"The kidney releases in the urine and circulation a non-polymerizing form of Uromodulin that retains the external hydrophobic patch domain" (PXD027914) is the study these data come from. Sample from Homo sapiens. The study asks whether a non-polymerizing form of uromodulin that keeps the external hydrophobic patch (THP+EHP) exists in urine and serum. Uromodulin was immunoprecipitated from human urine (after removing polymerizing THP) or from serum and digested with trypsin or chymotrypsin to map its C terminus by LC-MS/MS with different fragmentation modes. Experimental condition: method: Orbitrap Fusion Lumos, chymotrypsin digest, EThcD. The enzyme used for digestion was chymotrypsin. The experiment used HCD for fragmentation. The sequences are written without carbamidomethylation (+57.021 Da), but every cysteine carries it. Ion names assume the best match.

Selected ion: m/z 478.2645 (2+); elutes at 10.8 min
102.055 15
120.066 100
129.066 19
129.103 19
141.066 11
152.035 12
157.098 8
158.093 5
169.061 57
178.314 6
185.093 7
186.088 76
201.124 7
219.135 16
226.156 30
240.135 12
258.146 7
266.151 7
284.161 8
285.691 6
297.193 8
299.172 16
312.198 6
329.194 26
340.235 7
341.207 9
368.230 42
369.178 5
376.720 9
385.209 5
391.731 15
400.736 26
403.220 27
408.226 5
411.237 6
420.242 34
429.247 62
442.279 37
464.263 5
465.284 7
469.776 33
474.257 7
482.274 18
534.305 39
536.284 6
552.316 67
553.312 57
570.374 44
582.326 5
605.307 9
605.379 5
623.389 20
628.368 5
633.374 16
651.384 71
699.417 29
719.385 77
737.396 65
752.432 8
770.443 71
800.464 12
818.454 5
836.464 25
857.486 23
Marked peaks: 120.07 y_1 +T; 219.14 y_2 +V; 403.22 y_4 +PS; 474.26 y_5 +A; 770.44 y_8 +PKA; 186.09 b_2 +GQ; 411.24 b_4 +PK; 482.27 b_5 +A; 553.31 b_6 +A; 737.40 b_8 +PS; 836.46 b_9 +V; 102.06 y_1-H2O; 201.12 y_2-H2O; 385.21 y_4-H2O; 752.43 y_8-H2O; 376.72 y_8-H2O^2; 169.06 b_2-NH3; 464.26 b_5-H2O; 536.28 b_6-NH3; 719.39 b_8-H2O; 818.45 b_9-H2O; 158.09 a_2; 157.10 int(PS-CO); 185.09 int(PS); 226.16 int(PK); 240.14 int(AAP); 266.15 int(PSV-H2O); 284.16 int(PSV); 297.19 int(PKA); 368.23 int(PKAA); 465.28 int(PKAAP); 552.32 int(PKAAPS)
First choice: GQPKAAPSVT [99%]
Chemical formula: C41H70N12O14
Monoisotopic mass: 954.5134 Da
Matched intensity: 57%
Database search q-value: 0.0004
Specificity: one end was not made by the enzyme
Order taken from the database: G1-Q2, P3-K4, P7-S8